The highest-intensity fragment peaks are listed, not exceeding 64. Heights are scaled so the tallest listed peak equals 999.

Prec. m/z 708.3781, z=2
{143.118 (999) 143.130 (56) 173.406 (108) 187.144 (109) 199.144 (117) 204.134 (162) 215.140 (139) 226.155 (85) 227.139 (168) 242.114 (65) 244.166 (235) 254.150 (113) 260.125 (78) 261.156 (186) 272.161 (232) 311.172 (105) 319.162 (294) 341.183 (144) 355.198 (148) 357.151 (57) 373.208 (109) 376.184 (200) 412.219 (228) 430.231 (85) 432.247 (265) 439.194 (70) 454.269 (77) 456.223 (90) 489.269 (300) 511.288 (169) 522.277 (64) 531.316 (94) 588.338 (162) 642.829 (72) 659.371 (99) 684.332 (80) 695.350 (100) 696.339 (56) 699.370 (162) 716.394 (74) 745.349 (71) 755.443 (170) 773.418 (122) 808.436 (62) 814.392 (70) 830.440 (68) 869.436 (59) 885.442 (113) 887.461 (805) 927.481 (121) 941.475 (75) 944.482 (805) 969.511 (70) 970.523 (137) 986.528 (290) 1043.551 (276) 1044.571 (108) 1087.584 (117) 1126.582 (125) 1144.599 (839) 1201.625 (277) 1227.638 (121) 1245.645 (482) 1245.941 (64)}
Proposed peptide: LTASGAIESRPGGIS [0.55]; else something else [0.45]
Neutral mass: 1414.742 Da
Marked peaks:
{143.118 (999) [?] 143.130 (56) [?] 173.406 (108) [?] 187.144 (109) [a2] 199.144 (117) [?] 204.134 (162) [?] 215.140 (139) [b2] 226.155 (85) [?] 227.139 (168) [?] 242.114 (65) [?] 244.166 (235) [?] 254.150 (113) [?] 260.125 (78) [?] 261.156 (186) [?] 272.161 (232) [?] 311.172 (105) [?] 319.162 (294) [?] 341.183 (144) [?] 355.198 (148) [b4-H2O] 357.151 (57) [?] 373.208 (109) [b4] 376.184 (200) [?] 412.219 (228) [b5-H2O] 430.231 (85) [b5] 432.247 (265) [?] 439.194 (70) [?] 454.269 (77) [?] 456.223 (90) [?] 489.269 (300) [?] 511.288 (169) [?] 522.277 (64) [y11++] 531.316 (94) [?] 588.338 (162) [?] 642.829 (72) [y14-H2O++] 659.371 (99) [?] 684.332 (80) [?] 695.350 (100) [?] 696.339 (56) [?] 699.370 (162) [precursor-H2O++] 716.394 (74) [?] 745.349 (71) [?] 755.443 (170) [?] 773.418 (122) [?] 808.436 (62) [?] 814.392 (70) [?] 830.440 (68) [b9] 869.436 (59) [?] 885.442 (113) [?] 887.461 (805) [?] 927.481 (121) [?] 941.475 (75) [?] 944.482 (805) [?] 969.511 (70) [b10-NH3] 970.523 (137) [?] 986.528 (290) [b10] 1043.551 (276) [y11] 1044.571 (108) [?] 1087.584 (117) [?] 1126.582 (125) [?] 1144.599 (839) [?] 1201.625 (277) [y13] 1227.638 (121) [?] 1245.645 (482) [?] 1245.941 (64) [?]}

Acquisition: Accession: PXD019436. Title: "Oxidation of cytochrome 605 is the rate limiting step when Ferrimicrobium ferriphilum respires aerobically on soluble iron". Species: Ferrimicrobium acidiphilum DSM 19497. The sample: strain: DSM 19497; material: cells. Digested with trypsin. Precursors were fragmented using HCD; instrument: Orbitrap Fusion.